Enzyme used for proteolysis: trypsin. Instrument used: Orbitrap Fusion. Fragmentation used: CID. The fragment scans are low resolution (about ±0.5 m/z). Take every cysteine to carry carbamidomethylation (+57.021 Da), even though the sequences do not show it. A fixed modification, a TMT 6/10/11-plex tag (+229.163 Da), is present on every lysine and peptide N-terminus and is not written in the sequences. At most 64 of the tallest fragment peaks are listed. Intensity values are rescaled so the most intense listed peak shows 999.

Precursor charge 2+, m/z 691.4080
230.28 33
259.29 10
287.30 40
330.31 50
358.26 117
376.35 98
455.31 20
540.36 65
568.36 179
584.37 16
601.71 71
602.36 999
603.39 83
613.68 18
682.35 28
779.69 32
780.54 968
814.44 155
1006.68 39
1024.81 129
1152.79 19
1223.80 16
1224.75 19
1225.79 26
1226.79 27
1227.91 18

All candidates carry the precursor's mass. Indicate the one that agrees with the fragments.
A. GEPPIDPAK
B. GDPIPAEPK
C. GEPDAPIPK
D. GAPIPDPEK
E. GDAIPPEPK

D
Matched b and y ions per candidate: 4 for A, 5 for B, 3 for C, 10 for D and 6 for E.

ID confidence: near certain, 99%
Fragment annotation: {"a1": 259.29, "b1": 287.30, "a2": 330.31, "b2": 358.26, "y1": 376.35, "b3": 455.31, "a4": 540.36, "b4": 568.36, "y3-18": 584.37, "y3": 602.36, "y3 13C": 603.39, "prec-18(2+)": 682.35, "b6": 780.54, "y5": 814.44, "y7": 1024.81}